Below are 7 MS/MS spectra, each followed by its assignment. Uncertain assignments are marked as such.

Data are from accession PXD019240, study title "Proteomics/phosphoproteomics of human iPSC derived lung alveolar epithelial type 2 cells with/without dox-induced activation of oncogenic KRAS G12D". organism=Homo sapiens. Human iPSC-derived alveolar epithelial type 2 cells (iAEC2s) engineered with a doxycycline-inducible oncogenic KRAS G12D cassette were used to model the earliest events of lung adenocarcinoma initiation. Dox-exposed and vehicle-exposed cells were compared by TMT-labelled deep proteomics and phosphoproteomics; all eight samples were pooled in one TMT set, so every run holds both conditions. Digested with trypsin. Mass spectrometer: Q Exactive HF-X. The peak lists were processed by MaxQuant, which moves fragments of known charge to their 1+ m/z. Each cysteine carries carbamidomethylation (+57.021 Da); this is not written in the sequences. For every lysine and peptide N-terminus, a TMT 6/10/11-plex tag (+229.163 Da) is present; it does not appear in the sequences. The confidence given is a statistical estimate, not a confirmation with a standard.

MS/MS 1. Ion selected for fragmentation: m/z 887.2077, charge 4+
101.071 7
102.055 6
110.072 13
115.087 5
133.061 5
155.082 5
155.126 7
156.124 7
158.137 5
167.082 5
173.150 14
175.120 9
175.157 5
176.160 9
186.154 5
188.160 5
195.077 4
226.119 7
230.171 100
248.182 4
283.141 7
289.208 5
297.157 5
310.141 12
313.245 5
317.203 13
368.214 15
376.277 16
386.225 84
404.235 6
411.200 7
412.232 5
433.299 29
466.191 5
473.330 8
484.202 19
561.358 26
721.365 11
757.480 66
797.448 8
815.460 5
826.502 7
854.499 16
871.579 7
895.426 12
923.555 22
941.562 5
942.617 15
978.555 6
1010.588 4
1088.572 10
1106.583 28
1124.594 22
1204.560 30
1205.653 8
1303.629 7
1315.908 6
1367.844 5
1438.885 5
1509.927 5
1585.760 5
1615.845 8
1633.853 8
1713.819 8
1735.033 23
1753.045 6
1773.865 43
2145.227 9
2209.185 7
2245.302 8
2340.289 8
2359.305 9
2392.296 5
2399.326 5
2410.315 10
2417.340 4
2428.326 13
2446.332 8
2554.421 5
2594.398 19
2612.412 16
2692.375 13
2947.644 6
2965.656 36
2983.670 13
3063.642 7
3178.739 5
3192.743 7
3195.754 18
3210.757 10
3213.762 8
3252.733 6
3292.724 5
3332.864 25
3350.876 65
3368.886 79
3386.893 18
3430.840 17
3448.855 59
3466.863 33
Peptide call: SS(ph)PSARPPDVPGQQPQAAKS(ph)PSPVQGK [uncertain]; or SS(ph)PSARPPDVPGQQPQAAKSPS(ph)PVQGK [uncertain]
The doubt is over which residue is modified.
Peak annotations for the leading candidate: immonium Q 101.071, cleaved tag 230.171, int. PGQ 283.141, a1 289.208, int. PQA 297.157, int. PPD 310.141, b1 317.203, y1 376.277, b2-H3PO4 386.225, int. PGQQ 411.200, int. PSAR 412.232, y2 433.299, b2-H2O 466.191, b2 484.202, y3 561.358, y5 757.480, b6-H3PO4 797.448, y6-H2O 826.502, b6 895.426, y7-H2O 923.555, y7 941.562, y8-H3PO4 1010.588, b9-H3PO4 1106.583, b9 1204.560, b10-H3PO4 1205.653, b10 1303.629, y9-H3PO4 1367.844, y10-H3PO4 1438.885, y11-H3PO4 1509.927, b13 1585.760, b14-H3PO4 1615.845, b14 1713.819, y13-H3PO4 1735.033, y17-H3PO4 2145.227, b19-H3PO4 2340.289, y19-H3PO4 2359.305

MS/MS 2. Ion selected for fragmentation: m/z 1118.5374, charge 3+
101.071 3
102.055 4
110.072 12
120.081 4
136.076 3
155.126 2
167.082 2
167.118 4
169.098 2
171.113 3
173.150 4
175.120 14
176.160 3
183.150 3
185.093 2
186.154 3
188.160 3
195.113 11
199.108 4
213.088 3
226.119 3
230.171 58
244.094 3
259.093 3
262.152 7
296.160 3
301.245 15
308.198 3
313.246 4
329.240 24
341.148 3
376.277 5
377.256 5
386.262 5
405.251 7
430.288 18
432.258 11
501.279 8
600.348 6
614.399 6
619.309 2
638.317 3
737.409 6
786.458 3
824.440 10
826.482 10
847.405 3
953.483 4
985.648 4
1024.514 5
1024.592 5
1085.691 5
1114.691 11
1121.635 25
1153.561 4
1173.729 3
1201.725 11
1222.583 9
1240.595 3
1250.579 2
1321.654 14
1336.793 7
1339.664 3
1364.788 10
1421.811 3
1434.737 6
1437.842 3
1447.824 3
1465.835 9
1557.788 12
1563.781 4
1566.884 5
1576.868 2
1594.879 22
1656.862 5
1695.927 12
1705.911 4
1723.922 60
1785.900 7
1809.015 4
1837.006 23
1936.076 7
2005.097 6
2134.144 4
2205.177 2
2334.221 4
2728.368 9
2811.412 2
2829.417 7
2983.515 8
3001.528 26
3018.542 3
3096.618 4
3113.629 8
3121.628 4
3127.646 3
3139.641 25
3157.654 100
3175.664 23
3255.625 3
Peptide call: VTPTKESYTEEIVS(ph)EAESHVS(ph)GISR [secure]
Precursor mass error: +0.6 ppm
Peak annotations: immonium E 102.055, immonium H 110.072, immonium Y 136.076, y1 175.120, cleaved tag 230.171, y2 262.152, a1 301.245, b1 329.240, b2 430.288, y4 432.258, y5-H3PO4 501.279, y6-H3PO4 600.348, y7-H3PO4 737.409, y8-H3PO4 824.440, y9-H3PO4 953.483, b5 985.648, y10-H3PO4 1024.514, b6 1114.691, y11-H3PO4 1153.561, a7 1173.729, b7 1201.725, a8 1336.793, b8 1364.788, a9 1437.842, b9-H2O 1447.824, b9 1465.835, a10 1566.884, b10-H2O 1576.868, b10 1594.879, a11 1695.927, b11-H2O 1705.911, b11 1723.922, a12 1809.015, b12 1837.006, b13 1936.076, b14-H3PO4 2005.097, b15-H3PO4 2134.144, b16-H3PO4 2205.177, b17-H3PO4 2334.221

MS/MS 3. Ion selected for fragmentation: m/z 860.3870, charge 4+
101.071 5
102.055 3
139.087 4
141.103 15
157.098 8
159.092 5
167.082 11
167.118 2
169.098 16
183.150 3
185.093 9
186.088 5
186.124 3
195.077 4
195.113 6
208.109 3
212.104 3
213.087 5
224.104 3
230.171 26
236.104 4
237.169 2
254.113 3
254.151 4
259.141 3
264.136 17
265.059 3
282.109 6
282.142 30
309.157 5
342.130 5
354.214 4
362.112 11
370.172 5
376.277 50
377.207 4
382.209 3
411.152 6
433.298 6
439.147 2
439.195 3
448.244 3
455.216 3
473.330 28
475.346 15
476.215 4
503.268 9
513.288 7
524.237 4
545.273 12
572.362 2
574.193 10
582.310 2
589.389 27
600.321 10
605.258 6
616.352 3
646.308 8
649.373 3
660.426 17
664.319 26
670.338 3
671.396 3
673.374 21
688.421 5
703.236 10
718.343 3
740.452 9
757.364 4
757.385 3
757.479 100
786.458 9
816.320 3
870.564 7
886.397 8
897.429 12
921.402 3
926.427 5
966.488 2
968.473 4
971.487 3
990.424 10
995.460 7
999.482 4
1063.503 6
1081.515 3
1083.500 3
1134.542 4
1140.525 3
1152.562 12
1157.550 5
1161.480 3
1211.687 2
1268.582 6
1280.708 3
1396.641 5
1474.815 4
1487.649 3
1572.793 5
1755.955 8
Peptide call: M(ox)AESPCS(ph)PSGQQPPSPPS(ph)PDELPANVK [probable]; or M(ox)AESPCSPS(ph)GQQPPSPPS(ph)PDELPANVK [outside chance]
The doubt is over which residue is modified.
Precursor mass error: -4.0 ppm
Peak annotations for the leading candidate: immonium Q 101.071, immonium E 102.055, cleaved tag 230.171, int. PDE 342.130, int. PPS(ph) 362.112, int. PSGQ 370.172, y1 376.277, b1 377.207, int. PANV 382.209, b2 448.244, int. PDEL 455.216, y2 475.346, b3-CH4SO 513.288, y3-NH3 572.362, int. PPS(ph)PD 574.193, y3 589.389, b4-CH4SO 600.321, b4-H2O 646.308, y4 660.426, b4 664.319, int. PPS(ph)PDE 703.236, y5-NH3 740.452, y5 757.479, y6 870.564, b6 921.402, b7-H3PO4 990.424, y9 1211.687, y10-H3PO4 1280.708, y12-H3PO4 1474.815, b12-H3PO4 1487.649, y12 1572.793, y15-H3PO4 1755.955

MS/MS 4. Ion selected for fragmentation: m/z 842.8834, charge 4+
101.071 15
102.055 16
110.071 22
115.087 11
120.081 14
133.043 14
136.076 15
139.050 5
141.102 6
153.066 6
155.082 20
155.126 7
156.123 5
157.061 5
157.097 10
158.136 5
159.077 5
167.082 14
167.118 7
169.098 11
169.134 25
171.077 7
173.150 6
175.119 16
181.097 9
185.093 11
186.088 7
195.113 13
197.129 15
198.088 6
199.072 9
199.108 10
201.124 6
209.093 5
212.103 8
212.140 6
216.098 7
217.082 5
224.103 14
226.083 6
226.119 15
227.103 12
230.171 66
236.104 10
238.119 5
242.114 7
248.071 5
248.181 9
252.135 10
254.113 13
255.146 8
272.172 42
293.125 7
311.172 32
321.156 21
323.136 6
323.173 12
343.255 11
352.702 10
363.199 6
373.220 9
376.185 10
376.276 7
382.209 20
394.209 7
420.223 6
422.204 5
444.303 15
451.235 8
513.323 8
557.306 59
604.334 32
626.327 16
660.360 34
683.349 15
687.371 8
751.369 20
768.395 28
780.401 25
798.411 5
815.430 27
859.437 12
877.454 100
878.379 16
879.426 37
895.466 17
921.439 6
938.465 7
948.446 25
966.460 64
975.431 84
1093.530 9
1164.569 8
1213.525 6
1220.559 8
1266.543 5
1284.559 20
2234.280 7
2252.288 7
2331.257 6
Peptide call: LTCM(ox)QSCSAPVNAGPSSLASEPPGS(ph)PSTPR [secure]
Precursor mass error: -1.2 ppm
Peak annotations: immonium Q 101.071, immonium E 102.055, immonium C(cam) 133.043, int. AP-CO 141.102, int. GP 155.082, int. PS-CO 157.097, int. SA 159.077, int. PS-H2O 167.082, int. PP-CO 167.118, int. AP 169.098, int. PV-CO 169.134, y1 175.119, int. TP-H2O 181.097, int. PS 185.093, int. NA 186.088, int. PP 195.113, int. PV 197.129, int. QS-H2O 198.088, int. SE-H2O 199.072, int. TP 199.108, int. SL 201.124, int. EP-H2O 209.093, int. QS 216.098, int. SE 217.082, int. GPS-H2O 224.103, int. AGP 226.119, int. EP 227.103, cleaved tag 230.171, int. GPS 242.114, int. SC 248.071, int. PPG 252.135, y2-NH3 255.146, y2 272.172, int. PVN 311.172, b1 343.255, y3 373.220, int. APVN 382.209, b2 444.303, y5 557.306, b3 604.334, y6-H3PO4 626.327, y7-H3PO4 683.349, b4-CH4SO 687.371, b4 751.369, y8-H3PO4 780.401, b5-CH4SO 815.430, y9-H3PO4 877.454, y8 878.379, b5 879.426, a6 938.465, b6-H2O 948.446, b6 966.460, y9 975.431, y11-H3PO4 1093.530, y12-H3PO4 1164.569, b8 1213.525, b9-CH4SO 1220.559, b9-H2O 1266.543, b9 1284.559

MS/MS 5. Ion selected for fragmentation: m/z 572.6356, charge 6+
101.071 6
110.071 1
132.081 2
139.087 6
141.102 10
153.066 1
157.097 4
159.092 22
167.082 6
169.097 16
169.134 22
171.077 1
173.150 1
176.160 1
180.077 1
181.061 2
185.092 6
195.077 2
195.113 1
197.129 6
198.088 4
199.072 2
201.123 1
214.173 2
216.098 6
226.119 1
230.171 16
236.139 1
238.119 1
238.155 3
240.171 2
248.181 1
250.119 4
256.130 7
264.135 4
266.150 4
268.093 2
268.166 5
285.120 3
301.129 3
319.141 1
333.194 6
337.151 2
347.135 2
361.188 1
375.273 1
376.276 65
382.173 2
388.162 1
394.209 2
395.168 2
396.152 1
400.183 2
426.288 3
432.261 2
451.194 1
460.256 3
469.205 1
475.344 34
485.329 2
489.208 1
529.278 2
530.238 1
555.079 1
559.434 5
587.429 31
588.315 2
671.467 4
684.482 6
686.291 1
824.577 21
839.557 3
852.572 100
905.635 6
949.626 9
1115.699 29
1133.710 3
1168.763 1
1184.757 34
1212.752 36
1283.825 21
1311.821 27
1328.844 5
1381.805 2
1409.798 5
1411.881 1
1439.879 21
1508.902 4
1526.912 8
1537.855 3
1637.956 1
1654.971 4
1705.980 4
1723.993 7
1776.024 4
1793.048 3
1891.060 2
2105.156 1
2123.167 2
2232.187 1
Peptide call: KPPAPPS(ph)PVQSQS(ph)PSTNWSPAVPVK [uncertain]; or KPPAPPS(ph)PVQSQSPSTNWS(ph)PAVPVK [outside chance]; or KPPAPPS(ph)PVQSQSPS(ph)TNWSPAVPVK [outside chance]; or KPPAPPS(ph)PVQSQSPST(ph)NWSPAVPVK [outside chance]
The doubt is over which residue is modified.
Peak annotations for the leading candidate: immonium Q 101.071, int. PA-CO 141.102, int. PS-CO 157.097, immonium W 159.092, int. PS-H2O 167.082, int. PA 169.097, int. PV-CO 169.134, int. PS 185.092, int. PP 195.113, int. PV 197.129, int. QS-H2O 198.088, int. QS 216.098, cleaved tag 230.171, int. SPA-H2O 238.119, int. SPA 256.130, int. PPA 266.150, int. PAV 268.166, int. NW 301.129, y1 376.276, int. NWS 388.162, int. PSTN 400.183, int. PPAPP 460.256, y2 475.344, int. STNW 489.208, a1 559.434, b1 587.429, y4 671.467, b2 684.482, int. PPS(ph)PVQ 686.291, a4 824.577, y6 839.557, b4 852.572, b5 949.626, b7-H3PO4 1115.699, b8-H3PO4 1212.752, b9-H3PO4 1311.821, a9 1381.805, b9 1409.798, b10-H3PO4 1439.879, b11-H3PO4 1526.912, b10 1537.855, b12-H3PO4 1654.971

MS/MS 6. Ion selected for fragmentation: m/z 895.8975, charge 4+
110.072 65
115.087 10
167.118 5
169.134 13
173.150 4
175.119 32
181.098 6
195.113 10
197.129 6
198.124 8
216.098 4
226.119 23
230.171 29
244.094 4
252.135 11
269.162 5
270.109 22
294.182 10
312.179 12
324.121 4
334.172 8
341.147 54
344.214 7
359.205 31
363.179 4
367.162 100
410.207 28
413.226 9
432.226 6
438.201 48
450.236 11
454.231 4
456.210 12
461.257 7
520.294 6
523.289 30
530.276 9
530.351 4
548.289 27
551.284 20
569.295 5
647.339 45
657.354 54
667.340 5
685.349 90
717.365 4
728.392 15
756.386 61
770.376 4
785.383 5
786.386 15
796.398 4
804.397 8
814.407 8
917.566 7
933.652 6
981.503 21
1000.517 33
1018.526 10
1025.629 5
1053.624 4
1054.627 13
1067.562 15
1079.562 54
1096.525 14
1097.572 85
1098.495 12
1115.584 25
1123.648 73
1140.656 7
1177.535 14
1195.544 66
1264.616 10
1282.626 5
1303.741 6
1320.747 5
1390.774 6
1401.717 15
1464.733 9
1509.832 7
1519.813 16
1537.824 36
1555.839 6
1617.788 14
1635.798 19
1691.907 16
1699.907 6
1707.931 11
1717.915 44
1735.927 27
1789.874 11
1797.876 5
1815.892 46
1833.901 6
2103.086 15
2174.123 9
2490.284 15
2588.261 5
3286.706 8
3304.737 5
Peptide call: SGSSHAPQDVSLSYPQHHVGNSS(ph)PTSTS(ph)PSR [outside chance]; or SGSSHAPQDVSLS(ph)Y(ph)PQHHVGNSSPTSTSPSR [outside chance]; or SGSSHAPQDVSLSY(ph)PQHHVGNSSPTSTS(ph)PSR [outside chance]; or SGSSHAPQDVSLSYPQHHVGNSS(ph)PT(ph)STSPSR [outside chance]
The doubt is over which residue is modified.
Peak annotations for the leading candidate: immonium H 110.072, y1 175.119, cleaved tag 230.171, b5-H2O²⁺ 334.172, int. PQD 341.147, y3 359.205, int. PQH 363.179, b3 461.257, a4 520.294, b4-H2O 530.276, b4 548.289, a5 657.354, b5-H2O 667.340, b5 685.349, a6 728.392, b6 756.386, y8-H3PO4 814.407, b8 981.503, b9 1096.525, b11-H2O 1264.616, b11 1282.626, b13-H2O 1464.733

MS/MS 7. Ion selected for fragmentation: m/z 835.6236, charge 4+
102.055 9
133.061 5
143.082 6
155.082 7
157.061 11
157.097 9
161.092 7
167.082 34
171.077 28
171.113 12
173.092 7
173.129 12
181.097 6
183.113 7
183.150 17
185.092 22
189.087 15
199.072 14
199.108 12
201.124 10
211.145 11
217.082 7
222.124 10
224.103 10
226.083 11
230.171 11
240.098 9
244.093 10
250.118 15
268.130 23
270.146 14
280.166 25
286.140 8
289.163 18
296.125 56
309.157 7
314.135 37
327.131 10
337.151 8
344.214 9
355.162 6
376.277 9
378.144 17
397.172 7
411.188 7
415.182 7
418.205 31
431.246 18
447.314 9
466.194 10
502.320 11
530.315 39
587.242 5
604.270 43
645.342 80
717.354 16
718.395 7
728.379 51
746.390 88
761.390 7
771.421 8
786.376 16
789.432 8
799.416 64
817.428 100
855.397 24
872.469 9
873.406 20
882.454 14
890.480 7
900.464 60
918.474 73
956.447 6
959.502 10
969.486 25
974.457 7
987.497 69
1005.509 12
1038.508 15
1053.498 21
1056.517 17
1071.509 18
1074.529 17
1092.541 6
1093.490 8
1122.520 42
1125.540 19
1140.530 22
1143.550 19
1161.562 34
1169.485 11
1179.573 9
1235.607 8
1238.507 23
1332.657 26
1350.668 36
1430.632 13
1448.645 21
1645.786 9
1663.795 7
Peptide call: NSVDTATSSSLSTPSEPLS(ph)PTSS(ph)LGEERN [probable]; or NSVDTATSSSLSTPSEPLS(ph)PTS(ph)SLGEERN [outside chance]
The doubt is over which residue is modified.
Precursor mass error: +0.3 ppm
Peak annotations for the leading candidate: immonium E 102.055, y1 133.061, int. TA-H2O 155.082, int. PS-CO 157.097, int. TS-CO 161.092, int. PS-H2O 167.082, int. TS-H2O 171.077, int. LG 171.113, int. TA 173.092, int. SL-CO 173.129, int. TP-H2O 181.097, int. SL-H2O 183.113, int. PL-CO 183.150, int. PS 185.092, int. TS 189.087, int. DT-H2O 199.072, int. TP 199.108, int. SL 201.124, int. PL 211.145, int. DT 217.082, cleaved tag 230.171, int. STP-H2O 268.130, int. STP 286.140, y2 289.163, int. PSE-H2O 296.125, int. PSE 314.135, b1 344.214, int. PLS(ph) 378.144, int. PSEP 411.188, int. TPSE 415.182, y3 418.205, b2 431.246, a3 502.320, b3 530.315, y5-NH3 587.242, y5 604.270, b4 645.342, y6 717.354, a5 718.395, b5-H2O 728.379, b5 746.390, y7-H3PO4 786.376, a6 789.432, b6-H2O 799.416, b6 817.428, y8-H3PO4 873.406, a7 890.480, b7-H2O 900.464, b7 918.474, y9-H3PO4 974.457, b8-H2O 987.497, b8 1005.509, y10-H3PO4 1071.509, b9-H2O 1074.529, b9 1092.541, b10-H2O 1161.562, y10 1169.485, b10 1179.573, y11-H3PO4 1238.507, y13-H3PO4 1448.645